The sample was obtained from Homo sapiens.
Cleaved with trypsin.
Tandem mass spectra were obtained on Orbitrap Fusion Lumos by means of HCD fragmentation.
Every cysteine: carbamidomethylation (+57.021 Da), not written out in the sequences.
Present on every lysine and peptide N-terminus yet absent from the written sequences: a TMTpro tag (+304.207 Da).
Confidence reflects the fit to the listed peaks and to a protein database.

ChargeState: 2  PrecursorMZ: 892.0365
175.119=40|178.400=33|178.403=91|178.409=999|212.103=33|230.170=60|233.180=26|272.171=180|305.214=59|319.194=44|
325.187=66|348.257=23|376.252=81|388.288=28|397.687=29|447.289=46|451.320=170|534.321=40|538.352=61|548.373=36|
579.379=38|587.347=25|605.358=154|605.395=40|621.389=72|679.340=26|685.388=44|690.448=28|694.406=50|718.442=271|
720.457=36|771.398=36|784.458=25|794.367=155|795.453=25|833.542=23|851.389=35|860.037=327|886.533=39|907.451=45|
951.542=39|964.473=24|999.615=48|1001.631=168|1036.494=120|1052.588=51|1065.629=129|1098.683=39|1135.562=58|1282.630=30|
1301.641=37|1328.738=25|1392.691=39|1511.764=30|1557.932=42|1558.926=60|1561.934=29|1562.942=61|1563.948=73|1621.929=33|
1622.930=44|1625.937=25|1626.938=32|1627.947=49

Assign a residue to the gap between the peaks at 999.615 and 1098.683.
For a gap of 99.068, the match is valine (V), with residue mass 99.068.

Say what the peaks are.
y1 +K 451.320, y2 +S 538.352, y3 +M(ox) 685.388, y4 +V 784.458, y7 +PAL 1065.629, b1 +A 376.252, b2 +A 447.289, b3 +S 534.321, b4 +A 605.358, b5 +L 718.442, b7 +PA 886.533, b8 +L 999.615, b9 +V 1098.683, y3-CH4SO 621.389, y4-CH4SO 720.457, y5-CH4SO 833.542, y6-NH3 951.542, y7-CH4SO 1001.631, b4-H2O 587.347, a1 348.257, a5 690.448, precursor-CH4SO(2+) 860.037, tag ion 305.214

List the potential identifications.
AASALPALVM(ox)SK (confidence 99%)

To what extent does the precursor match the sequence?
The deviation from the calculated m/z of 892.0358 is +0.8 ppm.